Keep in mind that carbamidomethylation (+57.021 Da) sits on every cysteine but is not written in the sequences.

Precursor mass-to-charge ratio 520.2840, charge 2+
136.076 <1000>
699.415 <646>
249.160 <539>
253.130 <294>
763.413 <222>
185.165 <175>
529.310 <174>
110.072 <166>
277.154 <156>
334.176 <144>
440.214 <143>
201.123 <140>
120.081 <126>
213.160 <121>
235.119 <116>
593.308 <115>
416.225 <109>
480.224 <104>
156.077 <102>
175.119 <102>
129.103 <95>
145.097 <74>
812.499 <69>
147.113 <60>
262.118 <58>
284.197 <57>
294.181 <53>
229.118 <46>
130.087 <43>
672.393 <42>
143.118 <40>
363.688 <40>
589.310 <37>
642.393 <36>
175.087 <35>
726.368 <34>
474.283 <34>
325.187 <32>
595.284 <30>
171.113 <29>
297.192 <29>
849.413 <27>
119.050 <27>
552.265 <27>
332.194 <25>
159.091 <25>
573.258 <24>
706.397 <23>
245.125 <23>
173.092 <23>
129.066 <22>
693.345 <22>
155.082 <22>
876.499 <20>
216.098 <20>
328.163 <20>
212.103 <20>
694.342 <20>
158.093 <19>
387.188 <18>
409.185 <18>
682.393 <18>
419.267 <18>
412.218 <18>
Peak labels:
175.119  y_1
409.185  y_3
480.224  y_4
593.308  y_5
706.397  y_6
763.413  y_7
876.499  y_8
277.154  b_2
334.176  b_3
158.093  y_1-NH3
245.125  y_2-NH3
416.225  y_4-CH4SO
529.310  y_5-CH4SO
642.393  y_6-CH4SO
699.415  y_7-CH4SO
812.499  y_8-CH4SO
249.160  a_2
143.118  LG-CO internal
171.113  LG internal
284.197  LGL internal
136.076  immonium Y
Likeliest peptide: YLGLLAM(+15.99)SR (prob. 99%)
Formula: C46H78N12O13S | Theoretical neutral mass: 1038.5532 Da | Precursor mass error: +0.2 ppm | Measured neutral mass: 1038.553 Da | Residues the ladder does not order: M7-S8

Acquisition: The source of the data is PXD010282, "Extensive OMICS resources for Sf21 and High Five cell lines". The study's record names Spodoptera frugiperda and Trichoplusia ni. The sample: strain: Sf21; material: cells; extract: tryptic peptides, high pH reversed-phase prefractionated; method: MaxQuant Andromeda peak list, HCD FTMS. Peptides were produced with trypsin as the protease. Fragments with a clear isotope pattern were recalculated as singly charged ions.